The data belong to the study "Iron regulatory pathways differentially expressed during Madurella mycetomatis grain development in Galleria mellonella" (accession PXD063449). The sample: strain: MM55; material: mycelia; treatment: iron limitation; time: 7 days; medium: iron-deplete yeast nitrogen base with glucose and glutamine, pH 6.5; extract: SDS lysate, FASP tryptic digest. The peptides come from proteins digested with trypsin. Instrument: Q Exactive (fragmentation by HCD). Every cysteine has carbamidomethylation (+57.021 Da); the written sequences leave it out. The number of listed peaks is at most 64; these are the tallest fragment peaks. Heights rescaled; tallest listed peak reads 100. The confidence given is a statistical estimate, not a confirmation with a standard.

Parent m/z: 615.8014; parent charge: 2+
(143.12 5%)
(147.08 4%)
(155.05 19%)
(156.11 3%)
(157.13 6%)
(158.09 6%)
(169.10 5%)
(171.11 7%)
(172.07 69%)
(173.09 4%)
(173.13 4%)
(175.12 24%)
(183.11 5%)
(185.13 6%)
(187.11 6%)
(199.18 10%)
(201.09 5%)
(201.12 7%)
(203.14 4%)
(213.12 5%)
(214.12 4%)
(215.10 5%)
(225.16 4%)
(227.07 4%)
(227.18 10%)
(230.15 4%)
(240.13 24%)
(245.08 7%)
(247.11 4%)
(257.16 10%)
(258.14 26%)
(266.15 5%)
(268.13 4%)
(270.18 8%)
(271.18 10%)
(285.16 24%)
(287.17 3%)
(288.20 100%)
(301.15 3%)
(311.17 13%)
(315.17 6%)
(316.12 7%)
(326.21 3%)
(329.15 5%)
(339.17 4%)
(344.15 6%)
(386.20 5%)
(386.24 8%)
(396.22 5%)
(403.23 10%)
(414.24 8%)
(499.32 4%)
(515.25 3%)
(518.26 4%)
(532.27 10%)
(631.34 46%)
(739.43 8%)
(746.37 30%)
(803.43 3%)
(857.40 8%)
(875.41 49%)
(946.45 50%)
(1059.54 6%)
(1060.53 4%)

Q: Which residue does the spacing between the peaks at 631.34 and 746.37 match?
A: Measured gap 115.03 versus residue mass 115.03: a match to aspartate (D).

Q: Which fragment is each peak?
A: 155.05 [b2-17] | 157.13 [LA-28 internal] | 158.09 [y1-17] | 172.07 [b2] | 173.09 [AE-28 internal] | 175.12 [y1] | 185.13 [LA internal] | 187.11 [DV-28 internal] | 201.09 [AE internal] | 215.10 [DV internal] | 227.07 [ED-18 internal] | 245.08 [ED internal] | 257.16 [a3] | 268.13 [b3-17] | 271.18 [y2-17] | 285.16 [b3] | 288.20 [y2] | 316.12 [AED internal] | 339.17 [b4-17] | 344.15 [EDV internal] | 386.20 [y3-17] | 403.23 [y3] | 532.27 [y4] | 631.34 [y5] | 746.37 [y6] | 857.40 [y7-18] | 875.41 [y7] | 946.45 [y8]

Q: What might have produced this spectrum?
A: GNLAEDVEDLR (prob. 0.99)

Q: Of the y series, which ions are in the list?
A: y1, y2, y3, y4, y5, y6, y7 and y8.